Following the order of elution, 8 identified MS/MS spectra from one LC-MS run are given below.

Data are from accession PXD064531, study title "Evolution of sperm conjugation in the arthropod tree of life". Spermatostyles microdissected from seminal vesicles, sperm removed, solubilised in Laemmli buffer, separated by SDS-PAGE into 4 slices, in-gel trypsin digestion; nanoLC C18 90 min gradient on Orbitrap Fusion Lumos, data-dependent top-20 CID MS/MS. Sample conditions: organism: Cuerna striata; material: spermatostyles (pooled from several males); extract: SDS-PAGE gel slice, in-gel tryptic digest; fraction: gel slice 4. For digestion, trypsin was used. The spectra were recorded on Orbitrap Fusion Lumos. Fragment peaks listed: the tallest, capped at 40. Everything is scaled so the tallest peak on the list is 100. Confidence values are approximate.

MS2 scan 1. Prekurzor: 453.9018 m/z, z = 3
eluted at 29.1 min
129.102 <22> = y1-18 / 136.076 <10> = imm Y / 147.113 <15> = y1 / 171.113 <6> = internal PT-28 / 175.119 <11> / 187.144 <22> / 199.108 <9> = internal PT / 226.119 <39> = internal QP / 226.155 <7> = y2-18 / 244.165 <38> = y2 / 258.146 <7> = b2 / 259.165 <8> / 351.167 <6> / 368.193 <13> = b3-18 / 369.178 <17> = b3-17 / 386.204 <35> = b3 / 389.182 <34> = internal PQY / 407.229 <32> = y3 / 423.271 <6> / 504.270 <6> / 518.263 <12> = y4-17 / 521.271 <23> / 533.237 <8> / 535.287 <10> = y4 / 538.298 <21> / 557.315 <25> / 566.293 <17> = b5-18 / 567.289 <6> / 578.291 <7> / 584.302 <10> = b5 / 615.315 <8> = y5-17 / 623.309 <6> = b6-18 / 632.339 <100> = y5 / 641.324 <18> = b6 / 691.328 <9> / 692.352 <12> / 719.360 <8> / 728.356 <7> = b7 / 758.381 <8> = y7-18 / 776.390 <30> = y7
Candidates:
* KEQPTGSPQYPK (near certain)
Mass error: +0.4 ppm
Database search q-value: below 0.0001
Neutral mass: 1358.684 Da

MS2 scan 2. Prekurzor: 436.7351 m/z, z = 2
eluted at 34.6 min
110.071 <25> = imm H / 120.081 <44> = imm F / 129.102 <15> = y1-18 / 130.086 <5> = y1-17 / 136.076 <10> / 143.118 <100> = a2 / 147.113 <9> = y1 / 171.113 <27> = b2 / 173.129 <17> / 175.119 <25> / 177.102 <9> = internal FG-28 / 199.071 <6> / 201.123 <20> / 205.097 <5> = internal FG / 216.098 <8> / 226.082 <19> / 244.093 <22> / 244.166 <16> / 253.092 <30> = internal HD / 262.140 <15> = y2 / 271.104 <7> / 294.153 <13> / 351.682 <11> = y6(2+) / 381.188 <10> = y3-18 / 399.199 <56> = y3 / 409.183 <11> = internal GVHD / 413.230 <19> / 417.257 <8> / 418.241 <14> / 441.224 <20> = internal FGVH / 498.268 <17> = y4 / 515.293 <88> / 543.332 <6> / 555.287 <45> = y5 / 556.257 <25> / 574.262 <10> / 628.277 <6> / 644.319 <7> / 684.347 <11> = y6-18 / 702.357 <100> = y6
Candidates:
* AVFGVHDK (near certain)
Mass error: +0.5 ppm
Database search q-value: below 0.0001
Neutral mass: 871.456 Da

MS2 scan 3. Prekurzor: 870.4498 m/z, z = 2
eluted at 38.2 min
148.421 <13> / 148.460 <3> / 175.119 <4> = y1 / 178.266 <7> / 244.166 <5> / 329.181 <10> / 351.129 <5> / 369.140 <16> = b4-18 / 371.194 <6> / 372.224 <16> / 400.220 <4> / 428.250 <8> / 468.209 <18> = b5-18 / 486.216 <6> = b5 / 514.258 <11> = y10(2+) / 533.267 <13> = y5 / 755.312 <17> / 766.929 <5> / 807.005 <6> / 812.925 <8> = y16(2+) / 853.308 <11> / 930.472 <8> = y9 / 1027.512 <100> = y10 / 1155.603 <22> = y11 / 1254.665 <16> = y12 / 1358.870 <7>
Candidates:
* DPSSVVKPPKGDEASAR (very likely)
Mass error: +0.0 ppm
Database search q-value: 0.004
Neutral mass: 1738.885 Da

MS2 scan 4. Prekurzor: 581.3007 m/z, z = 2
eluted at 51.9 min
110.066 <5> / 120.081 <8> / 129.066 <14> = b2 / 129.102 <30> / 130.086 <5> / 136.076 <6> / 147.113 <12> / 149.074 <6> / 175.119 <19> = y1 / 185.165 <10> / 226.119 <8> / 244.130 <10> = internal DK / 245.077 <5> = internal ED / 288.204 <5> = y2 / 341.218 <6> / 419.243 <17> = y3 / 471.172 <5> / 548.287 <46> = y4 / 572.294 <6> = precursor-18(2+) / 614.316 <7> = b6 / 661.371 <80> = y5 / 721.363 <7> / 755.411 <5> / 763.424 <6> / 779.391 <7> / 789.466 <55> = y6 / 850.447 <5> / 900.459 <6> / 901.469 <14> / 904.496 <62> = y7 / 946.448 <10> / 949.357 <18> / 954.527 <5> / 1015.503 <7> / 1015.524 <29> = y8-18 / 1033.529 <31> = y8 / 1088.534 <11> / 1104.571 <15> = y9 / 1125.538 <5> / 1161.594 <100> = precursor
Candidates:
* GAEDKLEMIR (near certain)
Mass error: +0.8 ppm
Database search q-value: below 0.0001
Neutral mass: 1160.587 Da

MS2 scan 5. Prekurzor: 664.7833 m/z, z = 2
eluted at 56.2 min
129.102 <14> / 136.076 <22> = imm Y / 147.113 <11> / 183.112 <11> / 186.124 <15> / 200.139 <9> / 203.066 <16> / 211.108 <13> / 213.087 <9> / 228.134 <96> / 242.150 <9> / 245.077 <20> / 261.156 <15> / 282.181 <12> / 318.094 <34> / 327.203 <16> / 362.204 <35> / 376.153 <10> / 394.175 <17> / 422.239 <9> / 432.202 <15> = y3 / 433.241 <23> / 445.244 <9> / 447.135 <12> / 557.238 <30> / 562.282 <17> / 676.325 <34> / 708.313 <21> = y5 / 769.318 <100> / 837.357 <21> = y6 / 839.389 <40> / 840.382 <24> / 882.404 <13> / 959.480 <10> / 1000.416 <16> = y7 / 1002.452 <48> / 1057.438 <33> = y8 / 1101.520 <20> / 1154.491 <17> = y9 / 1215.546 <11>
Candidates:
* SSPGYEFEPC[+57.0215]R (near certain)
Mass error: +1.3 ppm
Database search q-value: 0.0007
Neutral mass: 1327.552 Da
Likely also present: INVYYNEATGGK [z=2] - y1 147.11, b2 228.13, y3 261.16, b3 327.20, y4 362.20, y5 433.24, y6 562.28, y7 676.33, y8 839.39, y9 1002.45, y10 1101.52

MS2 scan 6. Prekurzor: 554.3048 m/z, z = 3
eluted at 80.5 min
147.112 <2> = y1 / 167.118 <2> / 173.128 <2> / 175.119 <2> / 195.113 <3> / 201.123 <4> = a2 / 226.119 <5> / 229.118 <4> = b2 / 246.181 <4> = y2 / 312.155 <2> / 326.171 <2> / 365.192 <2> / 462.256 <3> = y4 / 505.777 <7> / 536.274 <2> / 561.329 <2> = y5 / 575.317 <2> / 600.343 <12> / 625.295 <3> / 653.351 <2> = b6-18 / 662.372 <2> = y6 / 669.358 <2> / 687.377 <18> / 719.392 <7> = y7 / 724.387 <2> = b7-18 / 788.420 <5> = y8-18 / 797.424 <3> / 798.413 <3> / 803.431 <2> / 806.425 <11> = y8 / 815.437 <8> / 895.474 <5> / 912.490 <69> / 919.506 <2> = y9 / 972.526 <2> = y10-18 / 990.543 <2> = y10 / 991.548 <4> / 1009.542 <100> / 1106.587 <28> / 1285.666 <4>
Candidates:
* VEIETVALSGTVTDVK (near certain)
Mass error: -0.3 ppm
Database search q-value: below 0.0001
Neutral mass: 1659.893 Da

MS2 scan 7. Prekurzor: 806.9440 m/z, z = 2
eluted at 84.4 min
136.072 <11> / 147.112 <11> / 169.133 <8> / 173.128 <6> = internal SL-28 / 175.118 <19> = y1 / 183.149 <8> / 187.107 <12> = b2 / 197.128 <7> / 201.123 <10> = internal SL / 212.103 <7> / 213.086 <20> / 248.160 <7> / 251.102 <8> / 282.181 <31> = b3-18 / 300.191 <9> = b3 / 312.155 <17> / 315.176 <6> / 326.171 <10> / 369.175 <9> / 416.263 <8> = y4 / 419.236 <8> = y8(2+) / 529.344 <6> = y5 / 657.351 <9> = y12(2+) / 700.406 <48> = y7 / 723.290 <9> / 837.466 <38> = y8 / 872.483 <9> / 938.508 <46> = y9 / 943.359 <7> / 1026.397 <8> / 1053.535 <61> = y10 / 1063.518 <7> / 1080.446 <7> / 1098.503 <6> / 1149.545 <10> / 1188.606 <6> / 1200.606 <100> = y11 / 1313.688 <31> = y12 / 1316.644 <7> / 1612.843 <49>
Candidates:
* VSLLFDTHGNIAGLR (near certain)
Mass error: +0.1 ppm
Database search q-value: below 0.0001
Neutral mass: 1611.873 Da

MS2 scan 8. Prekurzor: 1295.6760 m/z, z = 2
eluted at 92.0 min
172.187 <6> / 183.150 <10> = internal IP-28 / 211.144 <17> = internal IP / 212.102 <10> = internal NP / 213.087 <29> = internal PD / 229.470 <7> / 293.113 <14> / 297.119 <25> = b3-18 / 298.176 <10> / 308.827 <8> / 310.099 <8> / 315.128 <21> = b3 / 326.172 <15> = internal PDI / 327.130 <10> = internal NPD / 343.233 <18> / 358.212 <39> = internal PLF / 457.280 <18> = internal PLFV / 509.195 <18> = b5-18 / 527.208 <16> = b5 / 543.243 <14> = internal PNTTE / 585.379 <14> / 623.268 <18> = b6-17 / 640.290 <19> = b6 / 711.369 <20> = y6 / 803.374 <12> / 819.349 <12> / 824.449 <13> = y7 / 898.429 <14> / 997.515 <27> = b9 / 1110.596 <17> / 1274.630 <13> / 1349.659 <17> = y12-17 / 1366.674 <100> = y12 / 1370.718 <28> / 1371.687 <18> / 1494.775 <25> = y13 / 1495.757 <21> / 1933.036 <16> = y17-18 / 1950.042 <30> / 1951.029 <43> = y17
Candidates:
* EANPDIPLFVKPNTTEIFNTTTK (very likely)
Mass error: +1.9 ppm
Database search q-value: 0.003
Neutral mass: 2589.337 Da